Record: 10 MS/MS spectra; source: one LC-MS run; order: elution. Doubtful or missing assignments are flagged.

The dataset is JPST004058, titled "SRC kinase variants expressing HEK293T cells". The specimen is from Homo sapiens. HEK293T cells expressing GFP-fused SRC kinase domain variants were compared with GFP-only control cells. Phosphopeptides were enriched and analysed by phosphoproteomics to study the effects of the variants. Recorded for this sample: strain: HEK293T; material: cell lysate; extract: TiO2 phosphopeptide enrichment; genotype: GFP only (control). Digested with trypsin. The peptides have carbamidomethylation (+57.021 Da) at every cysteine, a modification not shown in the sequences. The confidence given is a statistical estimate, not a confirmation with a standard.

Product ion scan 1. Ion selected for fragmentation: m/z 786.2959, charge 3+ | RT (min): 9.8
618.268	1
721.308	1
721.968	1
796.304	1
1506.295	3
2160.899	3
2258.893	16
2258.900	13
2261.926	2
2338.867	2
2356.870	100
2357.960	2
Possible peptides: no reliable match

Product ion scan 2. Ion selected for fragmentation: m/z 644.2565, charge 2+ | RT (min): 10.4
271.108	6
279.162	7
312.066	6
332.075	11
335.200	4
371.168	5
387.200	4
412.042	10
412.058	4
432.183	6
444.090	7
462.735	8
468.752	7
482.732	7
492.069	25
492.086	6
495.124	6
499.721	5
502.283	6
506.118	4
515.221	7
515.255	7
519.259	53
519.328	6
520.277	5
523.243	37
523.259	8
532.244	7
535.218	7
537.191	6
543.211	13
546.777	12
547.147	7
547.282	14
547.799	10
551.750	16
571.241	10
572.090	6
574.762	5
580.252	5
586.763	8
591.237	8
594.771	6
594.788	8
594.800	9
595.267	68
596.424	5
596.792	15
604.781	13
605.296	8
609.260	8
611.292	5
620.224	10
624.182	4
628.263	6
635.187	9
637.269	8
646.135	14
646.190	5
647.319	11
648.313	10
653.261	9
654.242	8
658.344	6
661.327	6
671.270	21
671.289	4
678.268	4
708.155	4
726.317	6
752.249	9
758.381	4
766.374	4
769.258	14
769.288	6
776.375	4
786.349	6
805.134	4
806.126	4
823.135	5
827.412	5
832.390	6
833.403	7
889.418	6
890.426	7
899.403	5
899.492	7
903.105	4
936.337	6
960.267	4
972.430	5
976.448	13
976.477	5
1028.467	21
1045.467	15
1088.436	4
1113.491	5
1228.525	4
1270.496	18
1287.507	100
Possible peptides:
  SGS(+79.97)SGGQQPSGMK (highly likely, 85%)
  S(+79.97)GSSGGQQPSGMK (less likely, 5%)
  SGSS(+79.97)GGQQPSGMK (less likely, 5%)
Bond coverage: 5 of 12 | Source protein: MICOS complex subunit MIC25 (CHCHD6, Q9BRQ6) | Organism: Homo sapiens | Residues the ladder does not order: S1-S3, G6-Q7, P9-K13
Fragment matches under the best match: 1287.507 precursor+; 595.267 precursor-H3PO4++; 519.259 y5+; 523.243 y11-H3PO4++; 671.270 b8-H3PO4+; 551.750 y12-H3PO4++; 1045.467 y11-H3PO4+; 769.258 b8+; 543.211 b7-H3PO4+; 976.448 y10+; 647.319 y6+; 832.390 y8+; 495.124 b6-H2O+; 889.418 y9+; 371.168 int. GGQQ

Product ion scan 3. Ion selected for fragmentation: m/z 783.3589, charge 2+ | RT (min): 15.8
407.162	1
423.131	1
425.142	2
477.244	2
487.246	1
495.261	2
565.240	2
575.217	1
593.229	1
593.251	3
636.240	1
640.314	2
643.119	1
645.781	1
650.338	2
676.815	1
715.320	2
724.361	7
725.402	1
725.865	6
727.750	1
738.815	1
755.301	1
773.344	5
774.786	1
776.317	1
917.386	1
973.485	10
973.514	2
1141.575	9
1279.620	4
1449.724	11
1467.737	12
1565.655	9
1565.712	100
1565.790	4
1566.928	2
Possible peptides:
  VASS(+79.97)PAPPEGPSHPR (less likely, 35%)
  VAS(+79.97)SPAPPEGPSHPR (less likely, 20%)
Fragment matches under the best match: 1565.712 precursor+; 973.485 y9+; 1141.575 y11+; 565.240 a6+; 495.261 b6-H3PO4+; 650.338 y6+; 425.142 b4+; 593.229 b6+; 575.217 b6-H2O+; 487.246 y9++; 645.781 y12-H2O++

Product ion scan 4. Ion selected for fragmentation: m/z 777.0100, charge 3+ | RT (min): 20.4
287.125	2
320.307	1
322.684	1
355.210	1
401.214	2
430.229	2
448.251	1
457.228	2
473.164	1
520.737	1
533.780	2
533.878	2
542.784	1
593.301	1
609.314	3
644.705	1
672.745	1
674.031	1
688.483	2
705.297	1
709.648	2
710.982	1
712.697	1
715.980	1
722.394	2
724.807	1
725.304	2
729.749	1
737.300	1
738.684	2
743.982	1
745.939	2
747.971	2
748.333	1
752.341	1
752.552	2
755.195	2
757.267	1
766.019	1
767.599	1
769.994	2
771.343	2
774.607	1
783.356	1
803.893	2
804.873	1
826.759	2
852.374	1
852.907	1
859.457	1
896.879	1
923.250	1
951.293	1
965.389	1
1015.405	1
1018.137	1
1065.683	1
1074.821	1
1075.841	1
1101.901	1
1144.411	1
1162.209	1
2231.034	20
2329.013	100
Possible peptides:
  S(+79.97)PSGLRSPSES(+79.97)PQHIAHPER (about even, 45%)
  S(+79.97)PSGLRS(+79.97)PSESPQHIAHPER (less likely, 10%)
  SPSGLRS(+79.97)PSES(+79.97)PQHIAHPER (less likely, 10%)
  S(+79.97)PSGLRSPS(+79.97)ESPQHIAHPER (less likely, 5%)
Fragment matches under the best match: 2329.013 precursor+; 609.314 y5+; 722.394 y6+; 401.214 y3+; 533.780 y9-H2O++; 771.343 precursor-NH3+++; 430.229 y7++; 542.784 y9++; 859.457 y7+

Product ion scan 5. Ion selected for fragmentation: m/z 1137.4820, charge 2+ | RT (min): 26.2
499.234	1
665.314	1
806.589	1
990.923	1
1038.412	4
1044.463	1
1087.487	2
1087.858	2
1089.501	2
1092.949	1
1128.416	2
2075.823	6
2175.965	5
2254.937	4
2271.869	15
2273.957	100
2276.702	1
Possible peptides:
  VVPGQFDDADSSDS(+79.97)ENRDLK (less likely, 25%)
  VVPGQFDDADSS(+79.97)DSENRDLK (less likely, 20%)
  VVPGQFDDADS(+79.97)SDSENRDLK (less likely, 15%)
Fragment matches under the best match: 2273.957 precursor+; 2075.823 y18+; 1038.412 y18++; 1044.463 b10+

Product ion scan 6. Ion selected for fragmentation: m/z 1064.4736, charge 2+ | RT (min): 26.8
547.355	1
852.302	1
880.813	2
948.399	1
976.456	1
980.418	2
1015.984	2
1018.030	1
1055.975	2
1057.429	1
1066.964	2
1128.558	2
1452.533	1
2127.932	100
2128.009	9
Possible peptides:
  APEAAVSEDGKS(+79.97)DDELLSSK (less likely, 35%)
  APEAAVS(+79.97)EDGKSDDELLSSK (less likely, 20%)
Fragment matches under the best match: 2127.932 precursor+; 980.418 y18++; 1055.975 precursor-NH3++; 547.355 y5+; 1452.533 b14+

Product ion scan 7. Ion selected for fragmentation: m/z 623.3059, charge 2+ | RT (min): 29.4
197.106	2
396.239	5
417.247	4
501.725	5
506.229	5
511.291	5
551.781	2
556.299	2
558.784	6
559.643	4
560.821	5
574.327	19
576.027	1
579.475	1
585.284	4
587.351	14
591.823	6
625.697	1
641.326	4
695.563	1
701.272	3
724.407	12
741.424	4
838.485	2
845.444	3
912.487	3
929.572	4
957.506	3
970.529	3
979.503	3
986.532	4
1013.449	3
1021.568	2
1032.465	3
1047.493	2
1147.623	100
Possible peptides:
  GS(+79.97)PSLHAVLER (highly likely, 90%)
Bond coverage: 4 of 10 | Source protein: Diacylglycerol lipase-alpha (DAGLA, Q9Y4D2) | Organism: Homo sapiens | Residues the ladder does not order: G1-S2, P3-L5, A7-V8, L9-R11
Fragment matches: 587.351 y5+; 724.407 y6+; 511.291 y9++; 417.247 y3+; 1021.568 y9+

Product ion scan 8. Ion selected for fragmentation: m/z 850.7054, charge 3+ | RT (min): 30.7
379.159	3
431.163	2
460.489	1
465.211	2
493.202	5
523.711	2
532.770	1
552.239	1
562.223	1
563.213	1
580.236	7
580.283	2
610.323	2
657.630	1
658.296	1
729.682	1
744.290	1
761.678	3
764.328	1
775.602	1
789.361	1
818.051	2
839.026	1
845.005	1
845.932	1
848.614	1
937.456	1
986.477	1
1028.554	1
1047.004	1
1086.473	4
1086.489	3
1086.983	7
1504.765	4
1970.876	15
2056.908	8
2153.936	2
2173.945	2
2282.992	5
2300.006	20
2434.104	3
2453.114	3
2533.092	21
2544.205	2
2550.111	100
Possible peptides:
  SYQNSPSS(+79.97)DDGIRPLPEYSTEK (about even, 45%)
  SYQNSPS(+79.97)SDDGIRPLPEYSTEK (less likely, 25%)
  SYQNSPSSDDGIRPLPEY(+79.97)STEK (less likely, 15%)
Source protein: Mediator of RNA polymerase II transcription subunit 1 (MED1, Q15648) | Organism: Homo sapiens
Fragment matches under the best match: 2550.111 precursor+; 2300.006 y20+; 1970.876 y17+; 580.236 b5+; 1086.983 y19++ iso1; 493.202 b4+; 2282.992 y20-NH3+; 1504.765 y13+; 1086.473 y19++; 379.159 b3+; 2173.945 b19+; 2153.936 y19-H2O+; 610.323 y10++; 818.051 precursor-H3PO4+++; 465.211 a4+; 562.223 b5-H2O+; 563.213 b5-NH3+; 552.239 a5+; 744.290 b13++; 764.328 b7+

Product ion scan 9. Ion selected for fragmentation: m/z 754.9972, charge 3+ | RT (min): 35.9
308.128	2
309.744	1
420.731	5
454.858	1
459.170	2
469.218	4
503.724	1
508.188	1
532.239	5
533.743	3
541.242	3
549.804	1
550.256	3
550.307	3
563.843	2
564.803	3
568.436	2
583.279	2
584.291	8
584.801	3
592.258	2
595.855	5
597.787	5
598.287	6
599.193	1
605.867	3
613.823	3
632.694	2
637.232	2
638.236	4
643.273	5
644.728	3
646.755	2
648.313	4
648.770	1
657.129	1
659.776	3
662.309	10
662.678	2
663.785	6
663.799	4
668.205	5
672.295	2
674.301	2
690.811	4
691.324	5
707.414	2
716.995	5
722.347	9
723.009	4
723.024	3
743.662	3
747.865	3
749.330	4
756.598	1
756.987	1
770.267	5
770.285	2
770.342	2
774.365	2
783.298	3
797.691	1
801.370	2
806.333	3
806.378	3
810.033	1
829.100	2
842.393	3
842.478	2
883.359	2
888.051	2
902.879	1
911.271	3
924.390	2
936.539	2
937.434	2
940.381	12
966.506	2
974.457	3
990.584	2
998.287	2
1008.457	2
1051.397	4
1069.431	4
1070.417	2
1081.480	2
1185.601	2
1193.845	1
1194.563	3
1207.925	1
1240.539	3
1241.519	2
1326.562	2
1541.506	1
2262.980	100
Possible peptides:
  RISHSLY(+79.97)SGIEGLDES(+79.97)PSR (about even, 40%)
  RIS(+79.97)HSLYSGIEGLDES(+79.97)PSR (less likely, 20%)
  RISHSLY(+79.97)SGIEGLDESPS(+79.97)R (less likely, 10%)
  RIS(+79.97)HSLYSGIEGLDESPS(+79.97)R (less likely, 5%)
Source protein: Partitioning defective 3 homolog (PARD3, Q8TEW0) | Organism: Homo sapiens
Fragment matches under the best match: 2262.980 precursor+; 940.381 y8+; 662.309 b11++; 722.347 precursor-H3PO4+++; 663.785 y12++; 598.287 b10++ iso1; 597.787 b10++; 532.239 b9-H2O++; 770.267 y6+; 1051.397 y9-H2O+; 749.330 precursor-NH3+++; 690.811 b12++; 469.218 b7++; 1069.431 y9+; 842.393 y8-H3PO4+; 541.242 b9++; 1194.563 b10+; 672.295 y6-H3PO4+; 937.434 b7+; 1326.562 y12+; 1081.480 b9+; 883.359 y7+; 637.232 y5-H2O+; 508.188 y4-H2O+; 503.724 b8-H2O++

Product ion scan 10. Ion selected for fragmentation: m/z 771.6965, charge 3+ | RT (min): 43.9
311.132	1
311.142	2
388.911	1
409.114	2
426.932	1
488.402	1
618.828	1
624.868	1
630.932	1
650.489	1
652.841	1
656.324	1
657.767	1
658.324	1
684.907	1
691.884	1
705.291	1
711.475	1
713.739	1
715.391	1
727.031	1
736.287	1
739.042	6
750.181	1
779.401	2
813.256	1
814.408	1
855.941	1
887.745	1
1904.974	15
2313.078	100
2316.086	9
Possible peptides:
  S(+79.97)PGSPPGPELPIETALDDRER (about even, 40%)
  SPGS(+79.97)PPGPELPIETALDDRER (less likely, 20%)
Fragment matches under the best match: 2313.078 precursor+; 1904.974 y17+; 739.042 precursor-H3PO4+++; 409.114 b4+; 855.941 y15++; 311.132 b4-H3PO4+